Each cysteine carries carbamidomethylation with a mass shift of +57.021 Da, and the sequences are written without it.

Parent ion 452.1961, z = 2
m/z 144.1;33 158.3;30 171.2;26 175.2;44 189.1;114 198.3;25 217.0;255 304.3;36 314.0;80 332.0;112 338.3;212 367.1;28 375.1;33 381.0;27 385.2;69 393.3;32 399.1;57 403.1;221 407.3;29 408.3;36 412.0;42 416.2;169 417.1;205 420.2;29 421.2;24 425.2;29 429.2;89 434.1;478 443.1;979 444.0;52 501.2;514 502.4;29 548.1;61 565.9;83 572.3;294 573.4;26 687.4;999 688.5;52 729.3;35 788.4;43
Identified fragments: 175.2 y1 +R, 338.3 y2 +Y, 501.2 y3 +Y, 572.3 y4 +A, 687.4 y5 +D, 788.4 y6 +T, 217.0 b2 +DT, 332.0 b3 +D, 403.1 b4 +A, 729.3 b6 +YY, 314.0 b3-18, 385.2 b4-18, 189.1 a2, 304.3 a3, 443.1 prec-18(2+), 502.4 y3 13C, 573.4 y4 13C, 688.5 y5 13C
Peptide call: DTDAYYR (99%)
Modifications: none | Mass error: +0.7 ppm | Explained intensity: 72% | Cleavages seen: 6 of 6 | From protein: Glucose dehydrogenase (Gld, A0A8X6QQY3) | Species: Nephila pilipes

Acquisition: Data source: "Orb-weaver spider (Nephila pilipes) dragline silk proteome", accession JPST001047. This sample is of Nephila pilipes origin. Sample conditions: material: dragline silk. Peptides were generated by digestion with trypsin. Acquisition instrument: LTQ Orbitrap. The fragment scans are low resolution (about ±0.5 m/z).